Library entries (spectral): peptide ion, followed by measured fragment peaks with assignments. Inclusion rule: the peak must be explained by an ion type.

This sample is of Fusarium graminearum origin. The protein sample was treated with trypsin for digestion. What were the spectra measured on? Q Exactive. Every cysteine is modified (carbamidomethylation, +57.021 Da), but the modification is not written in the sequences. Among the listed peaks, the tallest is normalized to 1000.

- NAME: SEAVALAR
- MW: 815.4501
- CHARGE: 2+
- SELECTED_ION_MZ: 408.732
MZ,I,Ion
60.045,154,a1+
72.082,227,immonium V
84.045,33,immonium E-H2O
86.097,192,immonium L/I
102.056,60,immonium E
112.087,21,immonium R-NH3
143.118,176,internal AV-CO
157.134,26,internal AL-CO
158.092,46,y1-NH3+
171.113,178,internal AV
173.092,18,internal EA-CO
175.120,246,y1+
185.129,45,internal AL
189.087,979,a2+
199.071,24,b2-H2O+
201.088,25,internal EA
217.082,1000,b2+
229.131,98,y2-NH3+
242.151,81,internal AVA
246.157,99,y2+
256.167,25,internal ALA
270.110,42,b3-H2O+
288.120,358,b3+
342.213,60,y3-NH3+
355.235,28,internal AVAL
359.240,138,y3+
413.251,34,y4-NH3+
430.278,654,y4+
529.347,388,y5+
600.385,669,y6+
Assignment confidence: confident, 99%

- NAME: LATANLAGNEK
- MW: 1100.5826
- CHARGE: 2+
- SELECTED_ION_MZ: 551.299
MZ,I,Ion
84.045,55,immonium E-H2O
84.082,58,immonium K-NH3
86.097,1000,immonium L/I
87.056,74,immonium N
129.103,68,y1-H2O+
130.087,38,y1-NH3+
145.098,250,internal AT-CO
147.114,85,y1+
155.082,79,internal AT-H2O
157.134,636,a2+
173.093,201,internal AT
185.129,547,b2+
200.140,57,internal NL-CO
228.134,30,internal NL
258.146,65,y2-H2O+
268.166,163,b3-H2O+
269.125,31,internal TAN-H2O
276.156,50,y2+
286.177,130,b3+
287.136,111,internal TAN
299.172,60,internal ANL
339.204,49,b4-H2O+
358.172,31,internal ATAN
372.152,49,internal AGNE
373.173,29,y3-NH3+
390.201,75,y3+
430.195,33,y4-NH3+
447.221,404,y4+
450.233,32,y9-H2O++
453.250,34,b5-H2O+
454.230,97,b5-NH3+
485.750,97,y10-H2O++
500.248,28,y5-H2O+
501.235,40,y5-NH3+
518.259,597,y5+
542.296,54,precursor-H2O++
631.342,282,y6+
728.357,104,y7-NH3+
745.386,493,y7+
799.397,43,y8-NH3+
816.424,295,y8+
900.440,46,y9-NH3+
917.473,377,y9+
988.507,110,y10+
Assignment confidence: confident, 99%

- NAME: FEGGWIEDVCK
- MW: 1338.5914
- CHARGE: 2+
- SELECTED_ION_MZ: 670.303
MZ,I,Ion
102.056,91,immonium E
120.081,1000,immonium F
129.103,159,y1-H2O+
130.087,85,y1-NH3+
133.044,49,immonium C(cam)
147.113,126,y1+
159.078,29,internal EG-CO
159.092,197,immonium W
187.072,23,internal EG
249.124,587,a2+
277.119,203,b2+
289.133,25,y2-H2O+
301.130,107,internal GGW
307.144,280,y2+
334.141,38,b3+
358.161,42,internal IED
391.162,30,b4+
406.213,150,y3+
414.215,38,internal GGWI
430.174,34,internal EGGW
521.240,141,y4+
549.248,51,a5+
577.237,26,b5+
632.277,33,y5-H2O+
650.283,208,y5+
763.367,223,y6+
949.445,68,y7+
1006.459,58,y8+
1063.492,336,y9+
1174.531,22,y10-H2O+
1192.523,37,y10+
Assignment confidence: confident, 99%

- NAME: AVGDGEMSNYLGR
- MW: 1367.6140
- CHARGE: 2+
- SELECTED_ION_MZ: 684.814
MZ,I,Ion
104.053,39,immonium M
136.076,48,immonium Y
143.118,1000,a2+
171.113,356,b2+
173.056,46,internal GD
175.119,97,y1+
187.072,81,internal GE
215.115,30,y2-NH3+
228.134,74,b3+
230.078,70,internal GDG
232.141,186,y2+
272.124,49,internal VGD
343.161,48,b4+
345.224,112,y3+
359.121,36,internal GDGE
365.149,30,internal SNY
508.290,97,y4+
622.331,126,y5+
709.365,432,y6+
840.405,502,y7+
969.446,100,y8+
1026.471,420,y9+
1141.492,123,y10+
1180.509,87,y11-H2O+
1198.519,758,y11+
Assignment confidence: confident, 99%

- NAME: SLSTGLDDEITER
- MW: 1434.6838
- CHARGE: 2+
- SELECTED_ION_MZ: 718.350
MZ,I,Ion
143.118,48,internal GL-CO
159.077,21,internal TG
161.093,68,internal ST-CO
171.077,89,internal ST-H2O
171.113,30,internal GL
173.129,1000,a2+
175.120,135,y1+
189.088,76,internal ST
201.124,412,b2+
215.139,16,internal IT
228.098,107,internal STG-H2O
246.109,52,internal STG
270.145,114,b3-H2O+
287.135,16,y2-NH3+
288.156,65,b3+
304.162,41,y2+
359.194,19,internal LSTG
371.195,45,b4-H2O+
387.190,24,internal TGLD
388.185,18,y3-NH3+
405.210,154,y3+
428.215,32,b5-H2O+
446.227,17,b5+
518.294,126,y4+
565.773,20,y10-H2O++
574.780,20,y10++
609.287,31,y11-H2O++
629.326,20,y5-H2O+
647.338,196,y5+
709.352,19,precursor-H2O++
762.365,258,y6+
860.370,22,y7-NH3+
877.391,533,y7+
990.478,210,y8+
1047.499,564,y9+
1130.531,19,y10-H2O+
1148.547,251,y10+
1217.569,36,y11-H2O+
1235.580,467,y11+
Assignment confidence: confident, 99%

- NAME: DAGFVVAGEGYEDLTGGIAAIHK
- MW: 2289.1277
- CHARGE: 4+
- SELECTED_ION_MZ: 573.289
MZ,I,Ion
159.077,853,a2+
177.103,253,internal GF-CO
187.072,892,b2+
193.098,615,internal GY-CO
205.097,271,internal GF
221.092,207,internal GY
242.150,143,internal GIA
244.093,792,b3+
245.077,180,internal ED
251.150,408,internal IH
258.109,129,internal AGE
266.162,387,y2-H2O+
276.135,200,internal AGF
284.172,857,y2+
304.167,215,internal GFV
363.167,428,a4+
375.204,166,internal AGFV
391.162,653,b4+
397.256,351,y3+
408.141,182,internal YED
434.258,129,y9++
462.234,227,a5+
468.293,431,y4+
490.230,583,b5+
539.333,698,y5+
589.299,191,b6+
612.834,152,y12++
709.435,637,y7+
766.460,1000,y8+
867.506,982,y9+
980.593,154,y10+
1095.615,296,y11+
1224.666,246,y12+
Assignment confidence: confident, 99%